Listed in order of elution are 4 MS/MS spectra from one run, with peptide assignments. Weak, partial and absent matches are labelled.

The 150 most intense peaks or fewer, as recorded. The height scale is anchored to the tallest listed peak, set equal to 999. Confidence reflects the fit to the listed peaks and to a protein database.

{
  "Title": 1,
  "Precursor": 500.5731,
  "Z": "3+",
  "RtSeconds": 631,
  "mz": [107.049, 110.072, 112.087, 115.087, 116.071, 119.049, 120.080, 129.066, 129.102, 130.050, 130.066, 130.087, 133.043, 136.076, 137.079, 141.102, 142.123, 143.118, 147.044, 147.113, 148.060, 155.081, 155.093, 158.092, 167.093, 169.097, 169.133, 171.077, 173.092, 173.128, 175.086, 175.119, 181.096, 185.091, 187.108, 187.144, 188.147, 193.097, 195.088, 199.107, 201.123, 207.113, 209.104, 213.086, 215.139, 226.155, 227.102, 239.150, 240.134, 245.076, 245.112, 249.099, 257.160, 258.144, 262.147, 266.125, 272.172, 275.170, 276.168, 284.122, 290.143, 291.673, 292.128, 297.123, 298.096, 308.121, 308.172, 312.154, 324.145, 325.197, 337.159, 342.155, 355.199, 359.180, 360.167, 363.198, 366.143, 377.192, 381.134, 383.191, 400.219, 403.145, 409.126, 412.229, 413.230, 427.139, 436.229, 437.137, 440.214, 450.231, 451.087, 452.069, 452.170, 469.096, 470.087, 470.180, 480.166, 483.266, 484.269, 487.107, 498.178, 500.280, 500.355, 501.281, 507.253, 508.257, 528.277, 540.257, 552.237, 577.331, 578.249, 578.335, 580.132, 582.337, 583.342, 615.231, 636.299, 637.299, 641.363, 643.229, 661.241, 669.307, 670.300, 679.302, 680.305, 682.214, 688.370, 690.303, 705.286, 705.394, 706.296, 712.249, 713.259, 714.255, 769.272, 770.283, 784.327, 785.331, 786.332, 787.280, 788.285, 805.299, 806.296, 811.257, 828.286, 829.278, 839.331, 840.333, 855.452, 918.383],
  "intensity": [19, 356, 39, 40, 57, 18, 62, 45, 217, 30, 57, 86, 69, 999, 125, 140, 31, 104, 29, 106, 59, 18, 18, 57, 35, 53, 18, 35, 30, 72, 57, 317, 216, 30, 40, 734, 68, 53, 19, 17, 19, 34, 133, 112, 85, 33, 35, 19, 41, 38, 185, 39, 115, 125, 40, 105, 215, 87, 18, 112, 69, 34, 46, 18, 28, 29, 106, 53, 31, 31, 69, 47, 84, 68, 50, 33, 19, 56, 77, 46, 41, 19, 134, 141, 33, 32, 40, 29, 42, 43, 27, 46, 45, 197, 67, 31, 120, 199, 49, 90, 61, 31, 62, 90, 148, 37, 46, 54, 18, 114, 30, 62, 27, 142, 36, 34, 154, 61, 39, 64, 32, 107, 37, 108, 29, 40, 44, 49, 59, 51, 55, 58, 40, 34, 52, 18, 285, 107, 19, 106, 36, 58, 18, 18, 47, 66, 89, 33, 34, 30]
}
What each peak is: y1 = 147.11; y2 = 275.17; y3 = 412.23; y4 = 483.27; y5 = 582.34; y5++ = 291.67; b4 = 427.14; b5 = 498.18; b6 = 661.24; b8 = 805.30; b8++ = 403.15; b9 = 918.38; y1-H2O = 129.10; y1-NH3 = 130.09; y2-H2O = 257.16; y2-NH3 = 258.14; y10-H2O++ = 528.28; b4-H2O = 409.13; b5-H2O = 480.17; b6-H2O = 643.23; b8-H2O = 787.28; a5 = 470.18; int(GHA) = 266.13; int(CGH) = 298.10; int(VAH) = 308.17; int(AHQ) = 337.16; int(VAHQ) = 436.23; immonium H = 110.07; immonium Y = 136.08; immonium Y 13C = 137.08; y3 13C = 413.23; y4 13C = 484.27; y5 13C = 583.34; b8-H2O 13C = 788.29; b8 13C = 806.30
Top hit: ECGHAYSGIVAHQK
Match probability: 99%
Theoretical neutral mass: 1498.6987 Da
Precursor mass error: -0.8 ppm
Backbone bonds with an ion: 9 of 13
Protein: C-X-C motif chemokine 16 (CXCL16, Q9H2A7)
Species: Homo sapiens
Precursor neutral mass: 1498.697 Da

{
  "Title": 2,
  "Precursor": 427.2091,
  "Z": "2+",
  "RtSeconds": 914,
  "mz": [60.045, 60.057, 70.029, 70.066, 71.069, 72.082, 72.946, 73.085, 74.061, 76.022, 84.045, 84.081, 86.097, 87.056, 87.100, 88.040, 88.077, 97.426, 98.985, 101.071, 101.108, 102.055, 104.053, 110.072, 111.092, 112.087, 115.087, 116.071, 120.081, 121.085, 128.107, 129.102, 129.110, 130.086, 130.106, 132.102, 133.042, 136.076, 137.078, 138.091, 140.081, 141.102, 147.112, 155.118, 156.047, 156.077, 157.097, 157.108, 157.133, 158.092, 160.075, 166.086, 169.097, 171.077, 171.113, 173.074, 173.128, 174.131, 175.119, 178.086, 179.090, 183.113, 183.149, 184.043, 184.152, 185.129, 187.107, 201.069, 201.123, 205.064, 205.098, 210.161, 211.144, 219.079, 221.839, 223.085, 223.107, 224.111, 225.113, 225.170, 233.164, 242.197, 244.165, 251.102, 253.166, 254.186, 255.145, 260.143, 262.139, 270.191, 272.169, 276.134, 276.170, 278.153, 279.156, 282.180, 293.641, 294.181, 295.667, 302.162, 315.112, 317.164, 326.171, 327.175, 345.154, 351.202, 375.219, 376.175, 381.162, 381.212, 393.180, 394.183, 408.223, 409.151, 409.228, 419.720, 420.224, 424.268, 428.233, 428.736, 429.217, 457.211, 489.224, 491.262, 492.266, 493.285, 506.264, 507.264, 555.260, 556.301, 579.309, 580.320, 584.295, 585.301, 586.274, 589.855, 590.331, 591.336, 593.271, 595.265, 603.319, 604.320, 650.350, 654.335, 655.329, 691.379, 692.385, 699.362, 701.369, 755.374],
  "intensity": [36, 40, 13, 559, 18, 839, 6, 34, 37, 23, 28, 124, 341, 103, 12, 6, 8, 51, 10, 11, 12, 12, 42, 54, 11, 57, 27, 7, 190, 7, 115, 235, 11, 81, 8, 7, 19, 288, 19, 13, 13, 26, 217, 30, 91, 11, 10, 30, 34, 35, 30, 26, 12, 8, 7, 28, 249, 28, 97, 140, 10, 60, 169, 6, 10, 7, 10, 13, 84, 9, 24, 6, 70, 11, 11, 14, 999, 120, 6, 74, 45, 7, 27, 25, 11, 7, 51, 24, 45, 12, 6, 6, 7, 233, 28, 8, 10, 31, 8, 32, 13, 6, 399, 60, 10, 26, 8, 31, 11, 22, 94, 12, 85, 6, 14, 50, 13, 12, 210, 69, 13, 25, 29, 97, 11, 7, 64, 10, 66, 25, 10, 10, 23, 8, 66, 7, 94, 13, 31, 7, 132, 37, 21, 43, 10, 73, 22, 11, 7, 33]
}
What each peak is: y1 = 147.11; y2 = 278.15; y3 = 393.18; y4 = 506.26; y5 = 603.32; y5++ = 302.16; b2 = 251.10; y1-H2O = 129.10; y1-NH3 = 130.09; y2-H2O = 260.14; a1 = 60.05; a2 = 223.11; int(PLD) = 326.17; int(PLDM) = 457.21; immonium P = 70.07; immonium K-NH3 = 84.08; immonium L/I = 86.10; immonium D = 88.04; immonium K = 101.11; immonium M = 104.05; immonium Y = 136.08; immonium P 13C = 71.07; immonium L/I 13C = 87.10; y1-H2O 13C = 130.11; immonium Y 13C = 137.08; a2 13C = 224.11; a2 13C2 = 225.11; y2 13C = 279.16; int(PLD) 13C = 327.18; y3 13C = 394.18; y4 13C = 507.26; y5 13C = 604.32
Top hit: SYPLDMK
Match probability: 75%
Precursor neutral mass: 852.404 Da

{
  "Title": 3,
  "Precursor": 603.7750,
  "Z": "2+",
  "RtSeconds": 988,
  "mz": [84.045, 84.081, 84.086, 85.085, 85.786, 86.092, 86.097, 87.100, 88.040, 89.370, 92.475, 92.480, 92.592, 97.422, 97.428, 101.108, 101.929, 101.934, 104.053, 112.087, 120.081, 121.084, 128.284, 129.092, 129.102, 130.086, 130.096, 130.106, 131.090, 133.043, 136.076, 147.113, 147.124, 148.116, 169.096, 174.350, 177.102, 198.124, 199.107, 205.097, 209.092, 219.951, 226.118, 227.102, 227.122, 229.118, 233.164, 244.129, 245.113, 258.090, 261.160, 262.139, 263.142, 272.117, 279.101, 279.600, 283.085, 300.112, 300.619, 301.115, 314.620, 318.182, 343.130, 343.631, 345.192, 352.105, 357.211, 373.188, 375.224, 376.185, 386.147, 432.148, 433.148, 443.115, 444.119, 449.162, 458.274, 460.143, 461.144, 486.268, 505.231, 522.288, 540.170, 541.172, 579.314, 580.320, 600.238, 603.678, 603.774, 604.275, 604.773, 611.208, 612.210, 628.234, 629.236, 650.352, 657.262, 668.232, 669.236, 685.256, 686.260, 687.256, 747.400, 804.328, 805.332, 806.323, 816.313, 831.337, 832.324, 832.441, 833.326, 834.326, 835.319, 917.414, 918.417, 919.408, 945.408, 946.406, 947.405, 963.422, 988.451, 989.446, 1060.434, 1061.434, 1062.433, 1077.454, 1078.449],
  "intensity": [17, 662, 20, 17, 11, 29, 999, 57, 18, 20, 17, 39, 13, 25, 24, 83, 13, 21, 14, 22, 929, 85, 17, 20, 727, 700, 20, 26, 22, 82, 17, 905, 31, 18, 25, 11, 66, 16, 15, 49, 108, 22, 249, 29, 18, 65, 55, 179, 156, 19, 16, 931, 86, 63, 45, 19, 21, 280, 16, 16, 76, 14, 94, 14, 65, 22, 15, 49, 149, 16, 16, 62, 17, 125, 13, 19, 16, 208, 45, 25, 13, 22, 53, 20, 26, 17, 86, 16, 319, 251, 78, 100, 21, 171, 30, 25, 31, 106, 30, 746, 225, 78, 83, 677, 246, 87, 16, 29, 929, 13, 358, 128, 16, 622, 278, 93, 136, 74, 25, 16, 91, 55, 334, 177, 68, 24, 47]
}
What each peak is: y1 = 147.11; y2 = 262.14; y3 = 375.22; y4 = 522.29; y5 = 579.31; y6 = 650.35; y7 = 747.40; b2 = 300.11; b3 = 460.14; b5 = 628.23; b5++ = 314.62; b6 = 685.26; b6++ = 343.13; b7 = 832.32; b8 = 945.41; b9 = 1060.43; y1-H2O = 129.10; y1-NH3 = 130.09; y2-H2O = 244.13; y2-NH3 = 245.11; y3-H2O = 357.21; b2-NH3 = 283.09; b3-NH3 = 443.12; b4-NH3 = 540.17; b5-NH3 = 611.21; b6-NH3 = 668.23; a2 = 272.12; a3 = 432.15; a5 = 600.24; a6 = 657.26; a7 = 804.33; a8 = 917.41; precursor++ = 603.77; int(PA) = 169.10; int(GF-CO) = 177.10; int(GF) = 205.10; int(PAG) = 226.12; int(ID) = 229.12; int(FI-CO) = 233.16; int(C[Carbamidomethyl]P) = 258.09; int(FI) = 261.16; int(GFI) = 318.18; int(PAGF) = 373.19; int(FID) = 376.19; int(C[Carbamidomethyl]PAG) = 386.15; int(PAGFI) = 486.27; immonium K-NH3 = 84.08; immonium L/I = 86.10; immonium D = 88.04; immonium K = 101.11; immonium R-NH3 = 112.09; immonium F = 120.08; immonium C(cam) = 133.04; immonium K-NH3 13C = 85.09; immonium L/I 13C = 87.10; immonium F 13C = 121.08; y1-H2O 13C = 130.11; y1-NH3 13C = 131.09; y1 13C = 148.12; int(PAG) 13C = 227.12; y2 13C = 263.14; b2 13C = 301.12; b6++ 13C = 343.63; a3 13C = 433.15; b3-NH3 13C = 444.12; b3 13C = 461.14; b4-NH3 13C = 541.17; y5 13C = 580.32; precursor++ 13C = 604.28; precursor++ 13C2 = 604.77; b5-NH3 13C = 612.21; b5 13C = 629.24; b6-NH3 13C = 669.24; b6 13C = 686.26; a7 13C = 805.33; b7 13C = 833.33; b7 13C2 = 834.33; a8 13C = 918.42; b8 13C = 946.41; b8 13C2 = 947.41; b9 13C = 1061.43; b9 13C2 = 1062.43
Top hit: C[Pyro-carbamidomethyl]RC[Carbamidomethyl]PAGFIDK
Match probability: 75%
Precursor neutral mass: 1205.535 Da

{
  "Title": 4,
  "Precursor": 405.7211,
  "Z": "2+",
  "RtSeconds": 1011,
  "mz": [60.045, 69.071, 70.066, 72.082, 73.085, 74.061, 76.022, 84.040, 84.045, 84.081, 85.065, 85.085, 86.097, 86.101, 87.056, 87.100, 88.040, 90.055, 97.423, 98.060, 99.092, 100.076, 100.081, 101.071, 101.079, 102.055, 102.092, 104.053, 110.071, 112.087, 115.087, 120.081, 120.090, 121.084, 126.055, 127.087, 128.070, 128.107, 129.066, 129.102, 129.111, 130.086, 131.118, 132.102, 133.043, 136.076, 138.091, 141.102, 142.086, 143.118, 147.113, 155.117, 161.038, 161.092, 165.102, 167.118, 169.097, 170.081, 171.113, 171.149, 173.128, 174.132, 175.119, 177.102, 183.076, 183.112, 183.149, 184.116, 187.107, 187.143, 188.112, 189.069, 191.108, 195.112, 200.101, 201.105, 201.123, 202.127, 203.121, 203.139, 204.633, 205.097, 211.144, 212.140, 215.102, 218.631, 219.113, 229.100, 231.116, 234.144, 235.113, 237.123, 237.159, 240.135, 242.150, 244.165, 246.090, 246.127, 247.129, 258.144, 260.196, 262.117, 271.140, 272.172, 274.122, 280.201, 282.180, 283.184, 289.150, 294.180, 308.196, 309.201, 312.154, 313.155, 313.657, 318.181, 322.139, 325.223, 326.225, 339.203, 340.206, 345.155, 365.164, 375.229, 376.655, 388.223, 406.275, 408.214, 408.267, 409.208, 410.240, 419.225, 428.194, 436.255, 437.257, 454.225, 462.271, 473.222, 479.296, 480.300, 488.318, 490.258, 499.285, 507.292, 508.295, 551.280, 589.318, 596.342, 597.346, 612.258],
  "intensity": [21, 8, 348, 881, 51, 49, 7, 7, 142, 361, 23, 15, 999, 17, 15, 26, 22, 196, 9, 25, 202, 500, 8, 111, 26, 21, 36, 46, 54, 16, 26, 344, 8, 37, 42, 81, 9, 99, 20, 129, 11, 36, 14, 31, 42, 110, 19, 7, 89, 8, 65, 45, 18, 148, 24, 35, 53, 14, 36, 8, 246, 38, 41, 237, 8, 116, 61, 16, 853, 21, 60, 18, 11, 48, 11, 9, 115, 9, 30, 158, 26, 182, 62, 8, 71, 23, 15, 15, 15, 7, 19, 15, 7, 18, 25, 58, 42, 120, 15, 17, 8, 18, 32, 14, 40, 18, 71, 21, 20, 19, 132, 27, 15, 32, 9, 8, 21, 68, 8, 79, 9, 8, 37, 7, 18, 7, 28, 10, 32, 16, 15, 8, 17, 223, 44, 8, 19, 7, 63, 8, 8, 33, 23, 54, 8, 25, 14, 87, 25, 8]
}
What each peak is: y1 = 90.06; y2 = 161.09; y3 = 289.15; y5 = 499.29; y6 = 596.34; b2 = 215.10; b3 = 312.15; b4 = 409.21; y3-H2O = 271.14; a1 = 88.04; a2 = 187.11; int(VPP) = 294.18; int(PPL) = 308.20; int(PLQ) = 339.20; int(PLQA) = 410.24; int(PPLQ) = 436.26; int(PPLQA) = 507.29; immonium P = 70.07; immonium V = 72.08; immonium Q-NH3 = 84.05; immonium L/I = 86.10; immonium Q = 101.07; immonium V 13C = 73.09; immonium L/I 13C = 87.10; a2 13C = 188.11; int(PPL) 13C = 309.20; int(PLQ) 13C = 340.21; int(PPLQ) 13C = 437.26; int(PPLQA) 13C = 508.30; y6 13C = 597.35
Top hit: DVPPLQAA
Match probability: 55%
Precursor neutral mass: 809.428 Da

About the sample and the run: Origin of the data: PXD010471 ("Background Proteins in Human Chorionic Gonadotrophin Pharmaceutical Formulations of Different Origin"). The sample comes from Homo sapiens. Enzymatic digestion was performed using trypsin. Instrument = Q Exactive; fragmentation = HCD.